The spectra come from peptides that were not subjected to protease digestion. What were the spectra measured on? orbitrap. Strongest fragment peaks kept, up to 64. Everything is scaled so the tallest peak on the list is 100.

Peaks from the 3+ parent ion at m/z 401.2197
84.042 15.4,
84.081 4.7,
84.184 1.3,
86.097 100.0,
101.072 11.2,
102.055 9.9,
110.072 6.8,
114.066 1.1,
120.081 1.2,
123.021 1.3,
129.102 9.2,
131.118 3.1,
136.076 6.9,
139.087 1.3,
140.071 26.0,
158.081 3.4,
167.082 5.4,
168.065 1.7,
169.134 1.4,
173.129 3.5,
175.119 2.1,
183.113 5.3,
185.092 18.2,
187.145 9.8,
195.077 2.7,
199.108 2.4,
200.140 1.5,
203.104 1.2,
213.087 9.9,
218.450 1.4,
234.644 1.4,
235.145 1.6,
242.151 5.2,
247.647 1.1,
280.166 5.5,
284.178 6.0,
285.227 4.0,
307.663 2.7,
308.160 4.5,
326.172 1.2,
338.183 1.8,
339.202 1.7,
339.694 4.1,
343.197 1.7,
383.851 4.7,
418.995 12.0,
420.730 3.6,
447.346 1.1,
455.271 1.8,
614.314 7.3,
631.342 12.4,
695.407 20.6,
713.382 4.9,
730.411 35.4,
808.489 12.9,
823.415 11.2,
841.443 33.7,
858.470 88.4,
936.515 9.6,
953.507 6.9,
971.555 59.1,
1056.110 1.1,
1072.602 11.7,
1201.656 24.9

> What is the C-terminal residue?
Tyrosine (Y).

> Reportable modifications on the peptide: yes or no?
No, none to report.

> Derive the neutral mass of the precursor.
Taking the proton mass 1.00728 off the m/z and then multiplying by 3 gives 1200.637 Da.

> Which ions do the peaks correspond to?
338.183	y2
247.647	y3²⁺
631.342	y4
730.411	y5
858.470	y6
971.555	y7
1072.602	y8
614.314	y4-NH3
307.663	y4-NH3²⁺
713.382	y5-NH3
841.443	y6-NH3
213.087	b2-H2O
326.172	b3-H2O
102.055	a1
203.104	a2
242.151	IQ internal
343.197	TIQ internal
86.097	imm L/I
101.072	imm Q
110.072	imm H
136.076	imm Y

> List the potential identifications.
ETIQVHRRY
Posterior probability: 99%

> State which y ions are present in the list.
y2, y3, y4, y5, y6, y7 and y8.

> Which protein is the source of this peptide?
Protein deacetylase HDAC6 (HDAC6, Q9UBN7), residues 822 to 830.

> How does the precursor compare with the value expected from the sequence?
From the calculated m/z, 401.2194, an error of +0.8 ppm follows.

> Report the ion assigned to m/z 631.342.
The peak at m/z 631.342 is assigned to y4, which represents the last 4 residues (HRRY), charge 1+.